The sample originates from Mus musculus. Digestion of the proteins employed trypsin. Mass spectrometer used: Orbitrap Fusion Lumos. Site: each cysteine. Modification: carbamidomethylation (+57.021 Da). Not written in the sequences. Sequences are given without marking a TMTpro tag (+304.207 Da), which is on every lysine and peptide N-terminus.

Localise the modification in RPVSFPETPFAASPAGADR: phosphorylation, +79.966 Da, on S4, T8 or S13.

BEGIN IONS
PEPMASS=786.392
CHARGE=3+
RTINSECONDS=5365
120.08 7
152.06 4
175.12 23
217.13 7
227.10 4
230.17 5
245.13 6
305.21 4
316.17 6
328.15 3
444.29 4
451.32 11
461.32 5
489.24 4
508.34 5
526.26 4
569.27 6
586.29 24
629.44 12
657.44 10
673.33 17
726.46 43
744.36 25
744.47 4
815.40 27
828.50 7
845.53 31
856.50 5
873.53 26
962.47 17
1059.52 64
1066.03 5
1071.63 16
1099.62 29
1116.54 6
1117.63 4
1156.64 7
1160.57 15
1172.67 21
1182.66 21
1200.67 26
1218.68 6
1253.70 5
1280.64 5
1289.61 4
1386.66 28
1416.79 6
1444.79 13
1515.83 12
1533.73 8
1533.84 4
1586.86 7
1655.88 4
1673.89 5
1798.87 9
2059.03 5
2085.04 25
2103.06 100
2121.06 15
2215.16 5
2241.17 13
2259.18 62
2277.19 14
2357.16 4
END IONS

y12 at 1160.57, y14 at 1386.66 and y15 at 1533.73: consistent with S4, not with T8. Looking at y9 at 815.40, y11 at 1059.52 and y14 at 1386.66, the match is with S4, not with S13. The peptide is RPVS(ph)FPETPFAASPAGADR, with the modification on S4.

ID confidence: almost certain, 99%
Peak labels: 1059.52 y11, 726.46 b4-H3PO4, 1099.62 b7-H3PO4, 1386.66 y14, 815.40 y9, 873.53 b5-H3PO4, 1200.67 b8-H3PO4, 744.36 y8, 586.29 y6, 175.12 y1, 962.47 y10, 673.33 y7, 1160.57 y12, 1444.79 b10-H3PO4, 1515.83 b11-H3PO4, 629.44 a3, 657.44 b3, 1798.87 y18-H3PO4, 1533.73 y15, 217.13 internal FP-CO, 120.08 immonium F, 1586.86 b12-H3PO4, 316.17 internal PFA, 569.27 y6-NH3, 245.13 internal FP, 1673.89 b13-H3PO4, 461.32 b1, 1280.64 b8-H2O, 489.24 y5, 1289.61 y13, 227.10 internal PE, 305.21 intact tag, 2357.16 precursor, 328.15 internal PET